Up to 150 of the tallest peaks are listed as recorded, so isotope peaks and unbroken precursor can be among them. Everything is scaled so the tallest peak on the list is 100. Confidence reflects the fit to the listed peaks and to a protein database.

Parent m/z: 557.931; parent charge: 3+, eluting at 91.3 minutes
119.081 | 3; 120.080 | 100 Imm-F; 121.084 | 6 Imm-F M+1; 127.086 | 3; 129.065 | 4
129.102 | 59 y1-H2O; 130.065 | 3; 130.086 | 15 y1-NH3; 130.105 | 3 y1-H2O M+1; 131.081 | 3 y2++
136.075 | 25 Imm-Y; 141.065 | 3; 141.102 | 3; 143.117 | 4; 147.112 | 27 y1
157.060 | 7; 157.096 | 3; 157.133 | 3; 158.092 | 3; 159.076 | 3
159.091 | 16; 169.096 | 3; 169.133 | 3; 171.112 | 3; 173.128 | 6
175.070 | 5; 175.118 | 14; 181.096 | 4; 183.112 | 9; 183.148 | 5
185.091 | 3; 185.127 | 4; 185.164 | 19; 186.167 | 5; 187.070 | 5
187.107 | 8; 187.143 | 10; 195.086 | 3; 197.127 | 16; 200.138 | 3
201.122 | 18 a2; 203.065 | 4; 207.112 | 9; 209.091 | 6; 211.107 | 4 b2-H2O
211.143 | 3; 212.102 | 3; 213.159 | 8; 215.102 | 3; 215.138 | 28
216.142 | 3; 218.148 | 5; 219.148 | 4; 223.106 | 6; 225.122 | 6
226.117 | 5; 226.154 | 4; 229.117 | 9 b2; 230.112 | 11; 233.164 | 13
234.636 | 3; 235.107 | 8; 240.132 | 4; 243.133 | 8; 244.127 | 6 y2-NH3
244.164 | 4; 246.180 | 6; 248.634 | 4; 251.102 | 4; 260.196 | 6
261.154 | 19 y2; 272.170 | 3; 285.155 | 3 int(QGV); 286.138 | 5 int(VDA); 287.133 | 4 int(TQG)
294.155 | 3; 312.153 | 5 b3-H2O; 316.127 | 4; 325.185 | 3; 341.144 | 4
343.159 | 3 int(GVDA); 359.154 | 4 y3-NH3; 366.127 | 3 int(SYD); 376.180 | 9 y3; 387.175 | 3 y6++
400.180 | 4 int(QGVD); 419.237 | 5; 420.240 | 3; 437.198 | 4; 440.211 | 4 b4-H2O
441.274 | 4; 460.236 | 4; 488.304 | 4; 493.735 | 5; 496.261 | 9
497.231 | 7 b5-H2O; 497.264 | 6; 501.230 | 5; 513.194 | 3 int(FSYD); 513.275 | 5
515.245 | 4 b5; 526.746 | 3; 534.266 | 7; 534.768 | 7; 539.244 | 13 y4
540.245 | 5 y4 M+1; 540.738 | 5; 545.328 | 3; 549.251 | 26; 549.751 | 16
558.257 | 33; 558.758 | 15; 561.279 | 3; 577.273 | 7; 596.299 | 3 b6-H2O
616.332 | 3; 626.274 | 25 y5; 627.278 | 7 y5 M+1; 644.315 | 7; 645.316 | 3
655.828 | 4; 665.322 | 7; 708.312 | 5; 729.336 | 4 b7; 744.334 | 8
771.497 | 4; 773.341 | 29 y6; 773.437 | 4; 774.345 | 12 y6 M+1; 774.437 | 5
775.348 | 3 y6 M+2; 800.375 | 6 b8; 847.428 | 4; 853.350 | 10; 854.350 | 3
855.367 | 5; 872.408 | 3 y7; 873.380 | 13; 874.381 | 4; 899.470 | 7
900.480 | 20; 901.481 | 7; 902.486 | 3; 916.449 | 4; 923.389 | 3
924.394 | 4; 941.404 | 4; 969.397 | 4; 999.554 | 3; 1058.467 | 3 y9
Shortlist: {"EVTQGVDAVFSYDNK": "99%"}
Formula: C73H110N18O27
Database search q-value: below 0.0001
Taxon: Sparus aurata
Observed mass: 1670.771 Da
Residues the ladder does not order: E1-V2, T3-G5

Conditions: The sample comes from Sparus aurata. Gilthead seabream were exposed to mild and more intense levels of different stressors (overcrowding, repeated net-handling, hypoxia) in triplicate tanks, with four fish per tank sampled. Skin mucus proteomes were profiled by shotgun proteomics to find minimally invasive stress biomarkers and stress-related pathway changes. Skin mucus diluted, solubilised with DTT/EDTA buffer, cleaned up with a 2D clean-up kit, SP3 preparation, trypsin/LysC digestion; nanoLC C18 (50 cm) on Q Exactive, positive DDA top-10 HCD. Experimental condition: material: skin mucus; treatment: hypoxia. Proteins were proteolysed with trypsin. Instrument of acquisition: Q Exactive.